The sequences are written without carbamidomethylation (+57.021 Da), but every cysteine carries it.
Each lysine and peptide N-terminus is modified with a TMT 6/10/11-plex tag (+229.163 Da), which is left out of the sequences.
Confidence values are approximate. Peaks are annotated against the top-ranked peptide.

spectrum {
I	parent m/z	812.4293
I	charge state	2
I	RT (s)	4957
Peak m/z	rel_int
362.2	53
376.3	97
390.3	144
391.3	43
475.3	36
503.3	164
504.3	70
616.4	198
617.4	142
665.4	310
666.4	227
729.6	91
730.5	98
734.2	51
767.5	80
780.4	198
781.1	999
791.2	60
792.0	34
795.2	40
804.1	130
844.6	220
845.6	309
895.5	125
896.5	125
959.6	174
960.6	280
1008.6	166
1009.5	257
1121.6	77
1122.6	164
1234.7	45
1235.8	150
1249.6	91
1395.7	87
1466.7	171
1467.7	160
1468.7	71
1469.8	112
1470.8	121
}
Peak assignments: {"376.3": "y1", "665.4": "y3", "780.4": "y4", "895.5": "y5", "1008.6": "y6", "1121.6": "y7", "1234.7": "y8", "390.3": "b1", "503.3": "b2", "616.4": "b3", "729.6": "b4", "844.6": "b5", "959.6": "b6", "362.2": "a1", "475.3": "a2", "391.3": "b1 isotope", "504.3": "b2 isotope"}
Match: CLILDDCEK, very strong, 99%
Theoretical neutral mass: 1622.8414 Da | Error: +1.7 ppm | Intensity explained: 36% | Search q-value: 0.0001 | Source protein: ZZ-type zinc finger-containing protein 3 (ZZZ3, Q8IYH5) | Neutral mass: 1622.844 Da | Order taken from the database: C7-E8

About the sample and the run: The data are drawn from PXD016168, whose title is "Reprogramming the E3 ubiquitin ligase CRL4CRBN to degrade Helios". organism=Homo sapiens. Sample conditions: run type: fraction series; strain: Jurkat; material: cells; health: T-cell acute lymphoblastic leukemia cell line; time: 4 hours; tmt channels: vehicle (DMSO) x3, ALV1 1 µM, ALV2 1 µM; fraction: 11. The sample was digested using trypsin. MS2 spectra: CID, acquired on Orbitrap Fusion Lumos. Fragment masses are of low resolution, good to about 0.5 m/z.